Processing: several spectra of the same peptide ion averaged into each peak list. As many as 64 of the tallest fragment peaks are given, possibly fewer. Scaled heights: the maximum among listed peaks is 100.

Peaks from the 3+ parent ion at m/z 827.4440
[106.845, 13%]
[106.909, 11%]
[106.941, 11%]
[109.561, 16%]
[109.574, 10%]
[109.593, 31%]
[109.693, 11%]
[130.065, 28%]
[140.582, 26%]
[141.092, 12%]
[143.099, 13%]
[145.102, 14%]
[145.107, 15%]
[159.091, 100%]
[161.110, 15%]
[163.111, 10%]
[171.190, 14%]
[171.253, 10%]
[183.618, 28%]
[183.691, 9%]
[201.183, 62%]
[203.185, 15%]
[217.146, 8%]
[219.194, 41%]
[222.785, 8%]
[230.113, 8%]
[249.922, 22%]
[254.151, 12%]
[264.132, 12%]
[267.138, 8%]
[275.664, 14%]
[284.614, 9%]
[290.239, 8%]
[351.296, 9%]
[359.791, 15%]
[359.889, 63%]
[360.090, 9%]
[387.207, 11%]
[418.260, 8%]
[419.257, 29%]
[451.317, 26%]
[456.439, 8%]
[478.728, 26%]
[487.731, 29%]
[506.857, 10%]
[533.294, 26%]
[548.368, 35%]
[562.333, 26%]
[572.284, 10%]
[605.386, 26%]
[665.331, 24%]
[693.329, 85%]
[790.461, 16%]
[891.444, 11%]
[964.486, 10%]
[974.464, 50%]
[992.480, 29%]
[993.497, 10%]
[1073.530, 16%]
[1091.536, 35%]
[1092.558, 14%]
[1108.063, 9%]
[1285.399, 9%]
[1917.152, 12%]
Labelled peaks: [(451.32, "y1"), (548.37, "y2"), (605.39, "y3"), (790.46, "y5"), (419.26, "b1"), (533.29, "b2"), (693.33, "b3"), (891.44, "b5"), (992.48, "b6"), (1091.54, "b7"), (974.46, "b6-H2O"), (1073.53, "b7-H2O"), (665.33, "a3"), (964.49, "a6"), (230.11, "AGT internal"), (387.21, "TVW internal"), (159.09, "Imm-W"), (993.50, "b6 M+1")]
Ranking:
1. [+304.2054]-NNC[+57.0215]PTTVWAGTLAGQGPK[+304.2054] (99%)
Modified residues: an iTRAQ 8-plex tag on the N-terminus, carbamidomethylation on C3 and an iTRAQ 8-plex tag on K18
Chemical formula: C94[13C]14H174N30[15N]2O32S
Share of listed intensity explained: 41%
From protein: Pathogenesis-related protein 5 (At1g75040, P28493)
Position in protein: 30-47
Organism: Arabidopsis thaliana
Stretches of unproven order: P4-T5, W8-A13, G14-Q15

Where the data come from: Sample source (organism): Arabidopsis thaliana. The method of fragmentation was HCD.